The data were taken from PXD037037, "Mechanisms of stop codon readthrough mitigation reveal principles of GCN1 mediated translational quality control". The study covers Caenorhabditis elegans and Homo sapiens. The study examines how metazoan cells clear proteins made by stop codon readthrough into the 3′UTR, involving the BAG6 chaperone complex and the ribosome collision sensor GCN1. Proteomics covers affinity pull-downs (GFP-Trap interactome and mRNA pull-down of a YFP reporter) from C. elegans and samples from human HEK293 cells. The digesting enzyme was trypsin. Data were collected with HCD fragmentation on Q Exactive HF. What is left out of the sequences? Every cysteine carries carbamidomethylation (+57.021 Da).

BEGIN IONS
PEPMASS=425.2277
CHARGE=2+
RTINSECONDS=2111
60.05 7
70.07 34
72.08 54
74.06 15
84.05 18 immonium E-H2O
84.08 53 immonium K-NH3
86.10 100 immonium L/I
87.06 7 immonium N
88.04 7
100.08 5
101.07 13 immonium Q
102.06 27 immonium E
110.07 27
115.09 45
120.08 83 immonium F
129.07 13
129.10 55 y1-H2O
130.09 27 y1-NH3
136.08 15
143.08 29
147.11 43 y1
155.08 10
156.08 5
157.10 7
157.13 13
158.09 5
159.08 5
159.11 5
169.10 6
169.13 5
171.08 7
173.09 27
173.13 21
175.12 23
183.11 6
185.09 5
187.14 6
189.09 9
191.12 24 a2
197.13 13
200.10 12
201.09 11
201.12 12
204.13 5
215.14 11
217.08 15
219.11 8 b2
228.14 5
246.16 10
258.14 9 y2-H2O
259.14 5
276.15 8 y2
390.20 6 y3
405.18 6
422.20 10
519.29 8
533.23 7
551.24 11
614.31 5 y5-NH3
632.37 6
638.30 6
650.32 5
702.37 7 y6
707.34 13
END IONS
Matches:
  FAQLNEK [fairly high, 95%]
Formula: C38H60N10O12 | Calculated mass: 848.4392 Da | Error: +1.9 ppm | Explained intensity: 46% | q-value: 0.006 | Observed mass: 848.441 Da | Residues whose order the peaks leave open: Q3-L4